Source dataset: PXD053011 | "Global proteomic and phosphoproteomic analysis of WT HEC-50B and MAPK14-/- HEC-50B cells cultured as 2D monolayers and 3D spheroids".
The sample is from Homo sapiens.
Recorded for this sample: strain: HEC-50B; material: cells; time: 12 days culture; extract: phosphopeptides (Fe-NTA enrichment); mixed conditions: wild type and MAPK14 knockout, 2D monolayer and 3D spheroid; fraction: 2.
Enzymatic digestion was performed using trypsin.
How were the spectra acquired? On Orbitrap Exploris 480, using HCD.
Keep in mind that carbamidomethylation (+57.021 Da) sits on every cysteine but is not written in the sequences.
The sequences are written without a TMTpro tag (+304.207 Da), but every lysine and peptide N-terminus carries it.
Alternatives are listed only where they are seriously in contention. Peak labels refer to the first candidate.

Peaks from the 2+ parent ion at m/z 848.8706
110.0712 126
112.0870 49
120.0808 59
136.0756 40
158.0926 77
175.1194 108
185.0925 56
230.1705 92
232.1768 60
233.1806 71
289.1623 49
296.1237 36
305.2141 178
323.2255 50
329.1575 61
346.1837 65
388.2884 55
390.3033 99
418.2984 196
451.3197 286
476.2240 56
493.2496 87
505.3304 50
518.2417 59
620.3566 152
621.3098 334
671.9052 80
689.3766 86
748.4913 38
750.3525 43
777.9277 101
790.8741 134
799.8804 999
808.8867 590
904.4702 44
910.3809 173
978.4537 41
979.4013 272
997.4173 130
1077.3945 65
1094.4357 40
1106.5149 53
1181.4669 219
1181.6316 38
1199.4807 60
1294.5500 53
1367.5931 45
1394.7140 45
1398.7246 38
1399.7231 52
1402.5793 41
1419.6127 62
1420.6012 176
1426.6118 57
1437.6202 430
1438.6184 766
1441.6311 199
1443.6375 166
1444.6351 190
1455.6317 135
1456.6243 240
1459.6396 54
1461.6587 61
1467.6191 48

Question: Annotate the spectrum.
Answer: y1 +R at 175.12, y3 +GG at 289.16, y4 +G at 346.18, y5 +F at 493.25, y7 +GA at 621.31, y8 +E at 750.35, y9 +C at 910.38, b1 +L at 418.30, b2 +S at 505.33, b3 +D at 620.36, y1-NH3 at 158.09, y4-NH3 at 329.16, y5-NH3 at 476.22, y10-H3PO4 at 979.40, y11-H3PO4 at 1094.44, y12-H3PO4 at 1181.47, b4-H3PO4 at 689.38, b6-H3PO4 at 978.45, b8-H3PO4 at 1106.51, a1 at 390.30, precursor-H3PO4^2 at 799.88, imm. R-NH3 at 112.09, imm. F at 120.08, whole tag at 305.21

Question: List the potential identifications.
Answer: LSDS(ph)CEGAFGGGR
How sure: high, 99%
Competing matches: n/a

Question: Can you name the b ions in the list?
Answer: b1, b2 and b3.